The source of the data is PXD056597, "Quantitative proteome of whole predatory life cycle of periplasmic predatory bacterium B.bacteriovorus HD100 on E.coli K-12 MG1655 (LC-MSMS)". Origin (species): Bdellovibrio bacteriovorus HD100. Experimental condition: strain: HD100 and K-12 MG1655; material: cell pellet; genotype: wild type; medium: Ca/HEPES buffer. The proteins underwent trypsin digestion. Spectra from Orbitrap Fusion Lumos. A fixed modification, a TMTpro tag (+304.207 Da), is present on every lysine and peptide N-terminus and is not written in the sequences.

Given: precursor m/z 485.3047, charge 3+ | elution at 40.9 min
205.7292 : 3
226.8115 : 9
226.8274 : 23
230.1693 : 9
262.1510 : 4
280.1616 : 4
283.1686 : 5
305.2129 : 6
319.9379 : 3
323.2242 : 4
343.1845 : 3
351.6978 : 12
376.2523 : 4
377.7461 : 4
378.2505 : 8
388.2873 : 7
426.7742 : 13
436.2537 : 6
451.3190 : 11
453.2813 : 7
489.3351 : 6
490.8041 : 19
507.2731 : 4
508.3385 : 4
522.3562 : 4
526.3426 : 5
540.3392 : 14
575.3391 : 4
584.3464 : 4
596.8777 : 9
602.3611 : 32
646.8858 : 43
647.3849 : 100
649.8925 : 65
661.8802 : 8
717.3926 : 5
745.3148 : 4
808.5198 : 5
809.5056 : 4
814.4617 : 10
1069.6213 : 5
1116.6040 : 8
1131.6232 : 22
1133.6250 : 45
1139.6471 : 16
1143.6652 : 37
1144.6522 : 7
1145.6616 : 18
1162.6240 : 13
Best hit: KDQVLSR (98%)
Modifications: only the fixed ones
Chemical formula: C51[13C]14H114N14[15N]4O18
Monoisotopic mass: 1452.8910 Da
Error: +0.9 ppm
Bonds covered: 5 of 6
Protein match: Large Ala/Glu-rich protein (Bd1169, Q6MNR9)
Position in protein: 11-17
Species: Bdellovibrio bacteriovorus
Precursor neutral mass: 1452.892 Da
Explained peaks: 262.1510 is y2, 602.3611 is y5, 717.3926 is y6, 426.7742 is b2++, 490.8041 is b3++, 540.3392 is b4++, 596.8777 is b5++, 584.3464 is y5-H2O, 305.2129 is intact tag